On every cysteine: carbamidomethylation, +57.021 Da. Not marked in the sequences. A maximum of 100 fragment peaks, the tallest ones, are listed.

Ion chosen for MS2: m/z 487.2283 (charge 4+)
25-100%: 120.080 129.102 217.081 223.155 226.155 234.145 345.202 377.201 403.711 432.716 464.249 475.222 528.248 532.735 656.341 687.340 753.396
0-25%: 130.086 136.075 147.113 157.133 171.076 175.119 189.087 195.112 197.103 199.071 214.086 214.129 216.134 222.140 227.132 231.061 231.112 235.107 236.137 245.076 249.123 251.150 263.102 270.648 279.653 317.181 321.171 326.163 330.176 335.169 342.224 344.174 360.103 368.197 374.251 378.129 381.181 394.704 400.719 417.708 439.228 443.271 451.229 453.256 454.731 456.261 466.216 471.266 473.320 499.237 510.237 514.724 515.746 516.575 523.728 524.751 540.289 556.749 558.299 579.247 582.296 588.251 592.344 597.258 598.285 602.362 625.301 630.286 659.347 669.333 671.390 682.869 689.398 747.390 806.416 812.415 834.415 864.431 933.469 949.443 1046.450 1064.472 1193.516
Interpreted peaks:
147.113: y1 +K
234.145: y2 +S
381.181: y3 +M(ox)
528.248: y4 +F
656.341: y5 +K
753.396: y6 +P
377.201: y6++
499.237: y8++ +DE
556.749: y9++ +D
630.286: y10++ +F
214.129: b2 +GR
342.224: b3 +K
471.266: b4 +E
236.137: b4++
558.299: b5 +S
279.653: b5++
687.340: b6 +E
344.174: b6++
834.415: b7 +F
417.708: b7++
949.443: b8 +D
475.222: b8++
1064.472: b9 +D
532.735: b9++
1193.516: b10 +E
597.258: b10++
129.102: y1-H2O
130.086: y1-NH3
216.134: y2-H2O
317.181: y3-CH4SO
464.249: y4-CH4SO
510.237: y4-H2O
592.344: y5-CH4SO
689.398: y6-CH4SO
345.202: y6-CH4SO++
368.197: y6-H2O++
864.431: y7-H2O
432.716: y7-H2O++
933.469: y8-CH4SO
524.751: y9-CH4SO++
598.285: y10-CH4SO++
197.103: b2-NH3
453.256: b4-H2O
227.132: b4-H2O++
540.289: b5-H2O
270.648: b5-H2O++
669.333: b6-H2O
335.169: b6-H2O++
466.216: b8-H2O++
1046.450: b9-H2O
523.728: b9-H2O++
588.251: b10-H2O++
443.271: a4
659.347: a6
806.416: a7
189.087: int(ES-CO)
199.071: int(ES-H2O)
217.081: int(ES)
226.155: int(PK)
231.061: int(DD)
235.107: int(FD-CO)
245.076: int(DE)
263.102: int(FD)
360.103: int(DDE)
378.129: int(FDD)
120.080: imm(F)
Possible peptides:
1) GRKESEFDDEPKFM(ox)SK | 99%
PTMs: oxidation on M14 | Chemical formula: C83H128N22O30S | Calculated mass: 1944.8887 Da | Precursor error: -2.4 ppm | Intensity explained: 77% | Order not fixed by the main ion series: G1-R2

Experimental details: Sample organism: Homo sapiens. Sample details: clinical group: histologically normal; time: fetal; material: heart; extract: basic reversed-phase peptide fractionation; method: basic reversed-phase fractionation, LTQ Orbitrap Elite; fraction: 05. The digesting enzyme was trypsin. The peptide ions were fragmented by HCD.